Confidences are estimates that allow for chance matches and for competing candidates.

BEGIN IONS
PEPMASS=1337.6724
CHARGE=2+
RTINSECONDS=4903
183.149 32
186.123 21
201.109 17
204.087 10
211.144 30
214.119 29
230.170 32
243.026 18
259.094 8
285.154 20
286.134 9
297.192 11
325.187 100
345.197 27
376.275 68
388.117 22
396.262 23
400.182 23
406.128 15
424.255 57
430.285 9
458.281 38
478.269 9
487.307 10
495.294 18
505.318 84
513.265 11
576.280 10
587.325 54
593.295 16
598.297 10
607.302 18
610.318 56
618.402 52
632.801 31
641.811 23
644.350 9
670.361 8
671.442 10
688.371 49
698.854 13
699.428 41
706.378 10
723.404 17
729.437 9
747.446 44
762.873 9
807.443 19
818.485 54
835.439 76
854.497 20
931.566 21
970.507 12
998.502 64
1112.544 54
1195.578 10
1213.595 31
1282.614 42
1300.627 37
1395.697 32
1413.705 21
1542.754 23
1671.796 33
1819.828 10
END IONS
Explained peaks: {"b1 +(+229.16)-D": 345.197, "b2 +I": 458.281, "b3 +E": 587.325, "b4 +T": 688.371, "b5 +F": 835.439, "b6 +Y": 998.502, "b7 +N": 1112.544, "b8 +T": 1213.595, "b10 +TV": 1413.705, "b11 +E": 1542.754, "b12 +E": 1671.796, "b4-H2O": 670.361, "b8-H2O": 1195.578, "b10-H2O": 1395.697, "a2": 430.285, "a5": 807.443, "a6": 970.507, "int. NVA": 285.154, "int. NVAD": 400.182, "cleaved tag": 230.170}
Ranking:
- (+229.16)-DIETFYNTTVEEMPMNVADLI: near certain
Chemical formula: C115[13C]4H185N24[15N]O40S2
Calculated monoisotopic mass: 2673.2757 Da
Bond coverage: 11 of 20
Organism: Homo sapiens
Observed mass: 2673.330 Da
Residues the ladder does not order: T9-V10, M13-I21

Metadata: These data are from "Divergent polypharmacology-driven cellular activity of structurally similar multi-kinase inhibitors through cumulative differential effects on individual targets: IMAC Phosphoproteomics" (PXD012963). organism=Homo sapiens. The sample: strain: NCI-H1155; material: cells; health: lung cancer cell line; dose: 1 µM; time: 3 h; extract: IMAC phosphopeptide enrichment; tmt channels: DMSO vehicle, foretinib, cabozantinib (duplicates each). Protein cleavage by trypsin. Instrument used: Q Exactive.